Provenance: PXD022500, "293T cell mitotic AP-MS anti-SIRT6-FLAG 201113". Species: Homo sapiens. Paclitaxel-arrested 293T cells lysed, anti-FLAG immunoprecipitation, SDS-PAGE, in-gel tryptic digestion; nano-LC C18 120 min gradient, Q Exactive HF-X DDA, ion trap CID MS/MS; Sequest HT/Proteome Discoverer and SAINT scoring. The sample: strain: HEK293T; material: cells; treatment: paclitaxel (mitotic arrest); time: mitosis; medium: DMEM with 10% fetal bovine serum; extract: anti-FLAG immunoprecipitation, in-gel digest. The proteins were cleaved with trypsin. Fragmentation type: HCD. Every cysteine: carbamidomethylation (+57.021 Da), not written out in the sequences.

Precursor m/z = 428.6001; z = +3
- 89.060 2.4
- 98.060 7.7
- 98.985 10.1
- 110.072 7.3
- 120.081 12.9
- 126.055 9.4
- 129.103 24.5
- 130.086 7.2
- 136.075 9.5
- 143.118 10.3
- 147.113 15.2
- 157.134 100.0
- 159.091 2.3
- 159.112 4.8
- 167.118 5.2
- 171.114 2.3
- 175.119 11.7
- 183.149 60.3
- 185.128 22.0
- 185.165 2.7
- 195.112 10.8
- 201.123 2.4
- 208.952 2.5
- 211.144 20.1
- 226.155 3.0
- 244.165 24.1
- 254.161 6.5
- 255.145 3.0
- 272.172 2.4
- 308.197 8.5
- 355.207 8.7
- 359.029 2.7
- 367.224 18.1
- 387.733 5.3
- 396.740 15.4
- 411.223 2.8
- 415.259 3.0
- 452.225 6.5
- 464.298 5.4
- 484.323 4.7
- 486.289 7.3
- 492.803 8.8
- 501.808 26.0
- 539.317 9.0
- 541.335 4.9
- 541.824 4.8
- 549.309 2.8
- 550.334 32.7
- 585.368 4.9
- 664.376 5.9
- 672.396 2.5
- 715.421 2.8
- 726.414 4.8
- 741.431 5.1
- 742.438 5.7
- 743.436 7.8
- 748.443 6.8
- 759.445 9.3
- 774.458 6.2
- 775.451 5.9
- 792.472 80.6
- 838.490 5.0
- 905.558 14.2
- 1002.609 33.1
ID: ALPPLPRPPTPK
Certainty: 99%
Not ruled out: n/a
Formula: C61H102N16O14
Mass error: +1.8 ppm
Intensity explained: 74%
Organism: Homo sapiens
Neutral mass: 1282.778 Da
Identified fragments:
y1 147.113
y2 244.165
y5 539.317
y7 792.472
y7 2+ 396.740
y8 905.558
y9 1002.609
y9 2+ 501.808
y10 2+ 550.334
y10 3+ 367.224
b2 185.128
y1-H2O 129.103
y1-NH3 130.086
y2-H2O 226.155
y7-H2O 774.458
y7-NH3 775.451
y7-H2O 2+ 387.733
y9-H2O 2+ 492.803
y10-H2O 2+ 541.335
y10-NH3 2+ 541.824
b2-H2O 167.118
a2 157.134
internal-LP-CO 183.149
internal-PP 195.112
internal-LP 211.144
internal-PR 254.161
internal-LPP 308.197
internal-PLPR 464.298